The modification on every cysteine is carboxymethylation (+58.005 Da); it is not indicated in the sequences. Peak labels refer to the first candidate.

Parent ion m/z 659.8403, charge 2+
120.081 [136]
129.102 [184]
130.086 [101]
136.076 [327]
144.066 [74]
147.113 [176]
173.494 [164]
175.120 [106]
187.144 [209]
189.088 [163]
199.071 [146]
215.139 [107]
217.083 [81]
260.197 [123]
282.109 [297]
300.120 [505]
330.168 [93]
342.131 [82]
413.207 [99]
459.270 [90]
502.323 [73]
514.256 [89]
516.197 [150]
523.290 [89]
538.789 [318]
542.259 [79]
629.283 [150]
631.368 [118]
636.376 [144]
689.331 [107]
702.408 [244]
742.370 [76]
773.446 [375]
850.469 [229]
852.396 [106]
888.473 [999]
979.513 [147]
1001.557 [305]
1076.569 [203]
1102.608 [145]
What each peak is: y1 at 147.113, y2 at 260.197, y4 at 502.323, y5 at 631.368, y6 at 702.408, y7 at 773.446, y8 at 888.473, y9 at 1001.557, y10 at 1102.608, b2 at 217.083, y1-H2O at 129.102, y1-NH3 at 130.086, b2-H2O at 199.071, b3-H2O at 300.120, b4-H2O at 413.207, a2 at 189.088, internal-TL-CO at 187.144, internal-TL at 215.139, internal-TLD at 330.168
Rank 1: DTTLDAAEEIIK, very high
PTMs: none
Chemical formula: C56H95N13O23
Precursor error: -0.2 ppm
Explained intensity: 57%
Backbone bonds with an ion: 9 of 11
Residues whose order the peaks leave open: D1-T2, E9-I10
Probable second peptide in the scan: GADPEDVITGAFK, 2+, precursor 660.32. Ions: y5 at 523.290, y6 at 636.376, y8 at 850.469, y9 at 979.513, y10 at 1076.569

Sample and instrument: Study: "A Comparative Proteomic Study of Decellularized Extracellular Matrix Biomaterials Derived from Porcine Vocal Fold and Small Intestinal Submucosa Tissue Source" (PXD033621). The sample material stems from Sus scrofa. Experimental condition: material: vocal fold; treatment: decellularized. The peptides result from digestion with trypsin. Run on Orbitrap Fusion.